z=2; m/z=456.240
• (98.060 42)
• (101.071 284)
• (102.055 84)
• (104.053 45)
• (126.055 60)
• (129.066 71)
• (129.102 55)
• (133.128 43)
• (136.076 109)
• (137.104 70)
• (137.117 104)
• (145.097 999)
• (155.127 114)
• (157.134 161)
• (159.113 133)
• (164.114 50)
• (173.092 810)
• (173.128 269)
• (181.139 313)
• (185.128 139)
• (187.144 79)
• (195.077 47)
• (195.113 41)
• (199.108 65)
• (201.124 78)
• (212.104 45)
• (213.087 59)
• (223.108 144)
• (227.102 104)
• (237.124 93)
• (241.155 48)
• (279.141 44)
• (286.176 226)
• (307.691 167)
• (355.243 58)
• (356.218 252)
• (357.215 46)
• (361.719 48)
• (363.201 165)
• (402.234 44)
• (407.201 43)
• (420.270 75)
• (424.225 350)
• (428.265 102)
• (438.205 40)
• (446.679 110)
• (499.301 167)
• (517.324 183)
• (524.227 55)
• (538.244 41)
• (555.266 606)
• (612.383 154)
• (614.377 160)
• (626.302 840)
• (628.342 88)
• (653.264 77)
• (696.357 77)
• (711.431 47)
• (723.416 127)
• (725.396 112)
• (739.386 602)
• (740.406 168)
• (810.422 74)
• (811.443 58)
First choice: TALAMGADR(+6.02) (prob. 0.99)
Mods: a heavy SILAC label on R9; Monoisotopic mass: 910.4638 Da; Bond coverage: 6 of 8; Species: Homo sapiens
Peak assignments:
145.097: a2
626.302: y6
173.092: b2
555.266: y5
739.386: y7
424.225: y4
181.139: y1
101.071: internal GA-28
286.176: b3
157.134: internal AL-28
185.128: internal AL
810.422: y8
129.066: internal GA
164.114: y1-17
357.215: b4
104.053: immonium M
279.141: y2-17
407.201: y4-17
538.244: y5-17

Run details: Material from Homo sapiens was analysed. The sample: strain: HAP1; material: cells; dose: 5 µM; time: 4 hours; extract: diGly (ubiquitin remnant) peptide enrichment. Enzymatic digestion was performed using trypsin. Which instrument and fragmentation? Q Exactive Plus and HCD.